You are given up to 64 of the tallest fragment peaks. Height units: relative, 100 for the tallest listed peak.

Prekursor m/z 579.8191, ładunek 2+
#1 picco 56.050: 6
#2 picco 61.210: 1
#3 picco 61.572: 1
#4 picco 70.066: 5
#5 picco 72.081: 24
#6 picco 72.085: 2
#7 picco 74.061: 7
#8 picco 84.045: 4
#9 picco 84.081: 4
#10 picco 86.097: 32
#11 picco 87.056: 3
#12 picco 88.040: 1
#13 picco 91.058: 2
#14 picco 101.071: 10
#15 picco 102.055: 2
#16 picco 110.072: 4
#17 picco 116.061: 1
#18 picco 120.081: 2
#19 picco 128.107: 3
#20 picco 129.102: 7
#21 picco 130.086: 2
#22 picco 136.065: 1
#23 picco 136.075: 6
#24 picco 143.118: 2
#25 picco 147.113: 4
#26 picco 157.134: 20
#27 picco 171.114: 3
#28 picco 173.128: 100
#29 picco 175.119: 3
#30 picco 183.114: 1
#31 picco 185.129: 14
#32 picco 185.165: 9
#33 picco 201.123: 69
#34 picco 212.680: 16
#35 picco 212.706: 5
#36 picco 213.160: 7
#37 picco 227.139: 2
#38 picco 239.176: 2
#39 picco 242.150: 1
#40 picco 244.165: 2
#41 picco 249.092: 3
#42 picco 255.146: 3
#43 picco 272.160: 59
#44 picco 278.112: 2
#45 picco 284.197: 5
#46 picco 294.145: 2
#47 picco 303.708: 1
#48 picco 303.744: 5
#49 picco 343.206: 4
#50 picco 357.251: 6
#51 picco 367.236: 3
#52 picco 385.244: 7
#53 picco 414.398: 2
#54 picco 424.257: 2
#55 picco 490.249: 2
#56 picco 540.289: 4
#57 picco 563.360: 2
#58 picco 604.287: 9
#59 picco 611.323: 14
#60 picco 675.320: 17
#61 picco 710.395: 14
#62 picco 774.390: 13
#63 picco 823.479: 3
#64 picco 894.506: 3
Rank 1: TVAIVANM[Oxidation]APR
Confidence: very strong, 99%
Elemental formula: C49H87N15O15S | Error: +0.8 ppm | Cleavages seen: 8 of 10 | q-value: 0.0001 | Precursor neutral mass: 1157.624 Da
Assigned peaks:
173.13  a2
201.12  b2
272.16  b3
86.10  Imm-L/I
72.08  Imm-V
157.13  internal-AI-CO
675.32  y6
185.13  internal-AI
710.40  y7-CH4SO
611.32  y6-CH4SO
774.39  y7
185.17  internal-IV-CO
604.29  y5
385.24  b4
213.16  internal-IV
74.06  a1
357.25  a4
284.20  internal-VAI
70.07  Imm-P
343.21  y3
540.29  y5-CH4SO
171.11  internal-VA
175.12  y1
255.15  y2-NH3
823.48  y8-CH4SO
367.24  b4-H2O
87.06  Imm-N
244.17  a3
143.12  internal-VA-CO
490.25  y4
183.11  b2-H2O

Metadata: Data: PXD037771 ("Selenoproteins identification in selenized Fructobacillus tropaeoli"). Sample source (organism): Fructobacillus tropaeoli. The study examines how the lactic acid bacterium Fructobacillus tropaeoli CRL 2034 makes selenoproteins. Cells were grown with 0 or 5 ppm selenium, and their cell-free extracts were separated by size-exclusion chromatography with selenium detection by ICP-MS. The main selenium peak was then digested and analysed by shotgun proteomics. Sample conditions: strain: CRL 2034; material: cell-free extract; medium: MRSf; time: 24 h growth; extract: size-exclusion chromatography selenium peak fraction, trypsin digest. Enzyme used for proteolysis: trypsin. Instrument and fragmentation method: Q Exactive HF, HCD.